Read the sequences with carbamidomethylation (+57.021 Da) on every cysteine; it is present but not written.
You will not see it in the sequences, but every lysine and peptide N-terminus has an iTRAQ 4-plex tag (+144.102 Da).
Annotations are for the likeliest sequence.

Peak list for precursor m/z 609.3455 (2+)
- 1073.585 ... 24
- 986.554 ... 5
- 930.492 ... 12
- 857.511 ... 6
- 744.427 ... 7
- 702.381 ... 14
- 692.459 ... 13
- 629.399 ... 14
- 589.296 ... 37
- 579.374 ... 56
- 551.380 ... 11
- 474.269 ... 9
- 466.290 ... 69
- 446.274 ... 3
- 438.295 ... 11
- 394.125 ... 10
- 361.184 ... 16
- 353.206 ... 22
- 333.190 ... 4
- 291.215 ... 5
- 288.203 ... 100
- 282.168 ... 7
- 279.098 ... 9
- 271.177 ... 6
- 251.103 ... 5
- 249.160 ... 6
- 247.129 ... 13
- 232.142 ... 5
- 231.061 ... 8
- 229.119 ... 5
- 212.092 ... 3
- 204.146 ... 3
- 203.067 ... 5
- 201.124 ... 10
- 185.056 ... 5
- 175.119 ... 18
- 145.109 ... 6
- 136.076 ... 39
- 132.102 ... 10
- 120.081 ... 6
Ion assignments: 145.109 (whole tag) | 175.119 (y_1) | 201.124 (internal-LD-CO) | 204.146 (a_1) | 229.119 (internal-LD) | 232.142 (b_1) | 271.177 (y_2-NH3) | 288.203 (y_2) | 333.190 (a_2) | 361.184 (b_2) | 446.274 (a_3) | 474.269 (b_3) | 589.296 (b_4) | 629.399 (y_5) | 702.381 (b_5) | 744.427 (y_6) | 857.511 (y_7) | 930.492 (b_7) | 986.554 (y_8)
ID: SELDLLDIR - toss-up / SEIDLLDIR - toss-up
The I/L forms fit the peaks equally well.
Observed mass: 1216.676 Da

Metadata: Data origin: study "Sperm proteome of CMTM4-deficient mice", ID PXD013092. This one is from Mus musculus. Experimental condition: material: sperm; itraq mix: Cmtm4 knockout and wild type. Proteolysis was carried out with trypsin. Acquisition instrument: Q Exactive.